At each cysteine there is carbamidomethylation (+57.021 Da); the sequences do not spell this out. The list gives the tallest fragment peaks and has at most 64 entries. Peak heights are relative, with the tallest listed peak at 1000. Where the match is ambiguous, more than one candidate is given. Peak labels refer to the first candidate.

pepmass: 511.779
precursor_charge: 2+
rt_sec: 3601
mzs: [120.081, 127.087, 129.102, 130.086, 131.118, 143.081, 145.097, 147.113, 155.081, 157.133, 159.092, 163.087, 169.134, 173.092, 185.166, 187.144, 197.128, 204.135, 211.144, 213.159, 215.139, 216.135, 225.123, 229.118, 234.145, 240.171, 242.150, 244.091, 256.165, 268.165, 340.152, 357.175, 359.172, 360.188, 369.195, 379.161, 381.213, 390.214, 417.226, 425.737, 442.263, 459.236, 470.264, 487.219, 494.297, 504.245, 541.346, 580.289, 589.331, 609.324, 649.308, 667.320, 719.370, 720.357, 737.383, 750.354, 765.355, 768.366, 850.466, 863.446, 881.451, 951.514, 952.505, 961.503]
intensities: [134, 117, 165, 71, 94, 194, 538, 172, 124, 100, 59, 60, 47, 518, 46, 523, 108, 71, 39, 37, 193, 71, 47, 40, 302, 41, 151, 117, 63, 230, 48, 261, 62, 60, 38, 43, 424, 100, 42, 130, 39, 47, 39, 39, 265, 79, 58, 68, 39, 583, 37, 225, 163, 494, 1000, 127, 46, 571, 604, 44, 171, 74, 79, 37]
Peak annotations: y1 = 147.113 | y2 = 234.145 | y3 = 381.213 | y4 = 494.297 | y5 = 609.324 | y6 = 737.383 | y6^2 = 369.195 | y7 = 850.466 | y7^2 = 425.737 | y8 = 951.514 | b2 = 173.092 | y1-H2O = 129.102 | y1-NH3 = 130.086 | y2-H2O = 216.135 | y6-H2O = 719.370 | y6-NH3 = 720.357 | y6-H2O^2 = 360.188 | y7-NH3^2 = 417.226 | b2-H2O = 155.081 | b3-H2O = 268.165 | a2 = 145.097 | TI-CO internal = 187.144 | TI-H2O internal = 197.128 | TI internal = 215.139 | DI internal = 229.118 | IQ internal = 242.150 | QD internal = 244.091 | IQD internal = 357.175 | IQDI internal = 470.264 | QDIF internal = 504.245 | Imm-F = 120.081
Putative IDs:
  ATIQDIFSK | 0.99
Modifications: none; Formula: C46H75N11O15; Backbone bonds with an ion: 8 of 8; Neutral mass: 1021.543 Da

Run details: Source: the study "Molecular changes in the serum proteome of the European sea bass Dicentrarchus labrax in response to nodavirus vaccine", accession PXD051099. Taxonomy: Dicentrarchus labrax. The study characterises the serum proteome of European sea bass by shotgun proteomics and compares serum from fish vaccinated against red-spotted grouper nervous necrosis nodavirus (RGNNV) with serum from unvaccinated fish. Protein digestion was performed with trypsin. Recorded on Orbitrap Exploris 480.